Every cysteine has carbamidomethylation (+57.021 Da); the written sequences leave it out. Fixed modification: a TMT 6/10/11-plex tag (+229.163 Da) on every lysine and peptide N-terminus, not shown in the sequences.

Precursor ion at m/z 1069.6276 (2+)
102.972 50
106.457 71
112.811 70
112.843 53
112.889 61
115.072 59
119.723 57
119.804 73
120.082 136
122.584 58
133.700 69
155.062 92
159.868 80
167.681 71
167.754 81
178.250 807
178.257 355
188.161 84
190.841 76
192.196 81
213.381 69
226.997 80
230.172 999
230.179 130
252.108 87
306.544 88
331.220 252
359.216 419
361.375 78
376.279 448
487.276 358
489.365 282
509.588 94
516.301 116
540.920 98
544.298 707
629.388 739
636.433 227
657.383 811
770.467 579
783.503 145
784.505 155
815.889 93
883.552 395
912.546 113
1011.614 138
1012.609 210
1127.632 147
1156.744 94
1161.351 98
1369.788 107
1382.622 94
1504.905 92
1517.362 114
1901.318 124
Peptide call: EQGIILQNTEFFLK (99%)
PTMs: only the fixed ones; Formula: C94[13C]8H162N20[15N]2O27; Monoisotopic mass: 2137.2189 Da; Mass error: +10.2 ppm; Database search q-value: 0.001; Protein match: AAA+ ATPase domain-containing protein (Dhaf_3284, B8G2F2); Organism: Desulfitobacterium hafniense; Order taken from the database: N8-T9
Annotation:
102.972 50 n/a
106.457 71 n/a
112.811 70 n/a
112.843 53 n/a
112.889 61 n/a
115.072 59 n/a
119.723 57 n/a
119.804 73 n/a
120.082 136 immonium F
122.584 58 n/a
133.700 69 n/a
155.062 92 n/a
159.868 80 n/a
167.681 71 n/a
167.754 81 n/a
178.250 807 n/a
178.257 355 n/a
188.161 84 n/a
190.841 76 n/a
192.196 81 n/a
213.381 69 n/a
226.997 80 n/a
230.172 999 tag ion
230.179 130 n/a
252.108 87 n/a
306.544 88 n/a
331.220 252 a(1)
359.216 419 b(1)
361.375 78 n/a
376.279 448 y(1)
487.276 358 b(2)
489.365 282 y(2)
509.588 94 n/a
516.301 116 a(3)
540.920 98 n/a
544.298 707 b(3)
629.388 739 a(4)
636.433 227 y(3)
657.383 811 b(4)
770.467 579 b(5)
783.503 145 y(4)
784.505 155 n/a
815.889 93 n/a
883.552 395 b(6)
912.546 113 y(5)
1011.614 138 b(7)
1012.609 210 n/a
1127.632 147 y(7)
1156.744 94 n/a
1161.351 98 n/a
1369.788 107 n/a
1382.622 94 n/a
1504.905 92 n/a
1517.362 114 n/a
1901.318 124 n/a

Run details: The material is from Desulfitobacterium hafniense DCB-2. Sample conditions: strain: DCB-2; material: cells; extract: OFF-Gel peptide fraction; fraction: 02. The protein sample was treated with trypsin for digestion. Fragmentation by HCD; spectra measured on Orbitrap Fusion Lumos.